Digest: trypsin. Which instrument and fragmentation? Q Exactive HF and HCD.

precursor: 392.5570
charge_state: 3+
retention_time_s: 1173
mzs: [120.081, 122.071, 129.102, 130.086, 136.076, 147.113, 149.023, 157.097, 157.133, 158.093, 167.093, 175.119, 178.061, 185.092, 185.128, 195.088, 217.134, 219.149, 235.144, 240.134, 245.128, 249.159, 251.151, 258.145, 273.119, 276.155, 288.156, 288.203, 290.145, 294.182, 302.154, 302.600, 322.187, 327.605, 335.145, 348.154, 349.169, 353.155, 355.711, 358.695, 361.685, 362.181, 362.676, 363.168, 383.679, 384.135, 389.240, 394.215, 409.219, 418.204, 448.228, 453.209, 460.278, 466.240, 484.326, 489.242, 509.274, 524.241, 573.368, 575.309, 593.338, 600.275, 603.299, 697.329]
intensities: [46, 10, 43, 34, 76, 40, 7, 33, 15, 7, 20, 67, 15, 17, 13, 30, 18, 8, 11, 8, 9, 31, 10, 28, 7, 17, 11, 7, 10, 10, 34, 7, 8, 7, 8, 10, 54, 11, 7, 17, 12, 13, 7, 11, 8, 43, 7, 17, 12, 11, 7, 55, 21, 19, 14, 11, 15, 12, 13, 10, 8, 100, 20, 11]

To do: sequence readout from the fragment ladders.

The neutral mass calculated from the precursor m/z 392.5570 and charge 3+ is 1174.649 Da.

y ions, from the C-terminus, starting at water plus a proton (19.018):
y1 147.113: +128.095 = K
y2 276.155: +129.042 = E
y3 389.240: +113.085 = L/I
y4 460.278: +71.038 = A
y5 573.368: +113.090 = L/I
From the final y ion to the whole peptide (MH+): 602.29 = unidentified residues

b series, N-terminal residue first, counted from a proton (1.007):
b2 195.088: +194.081 = tentatively G + H, order unknown
b4 353.155: +158.067 = tentatively A + S, or G + T, order unknown
b5 466.240: +113.085 = L/I
b6 603.299: +137.059 = H

Combined: <194.081><158.067>LHLALEK. These steps give only the mass of each gap. Each L may be isoleucine.

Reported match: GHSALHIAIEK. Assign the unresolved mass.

GH weighs 194.080, for the gap of 194.081.
SA weighs 158.069, for the gap of 158.067.
Peptide mass: 1174.646 Da (calculated).

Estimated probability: 99%
What each peak is: 129.102 y1-H2O, 147.113 y1, 302.154 b6(2+), 130.086 y1-NH3, 195.088 b2, 258.145 y2-H2O, 460.278 y4, 603.299 b6, 167.093 a2, 466.240 b5, 276.155 y2, 358.695 b7(2+), 394.215 b8(2+), 573.368 y5, 409.219 int. HSAL, 353.155 b4, 575.309 a6, 335.145 b4-H2O, 322.187 int. ALH, 355.711 y6(2+), 389.240 y3, 448.228 b5-H2O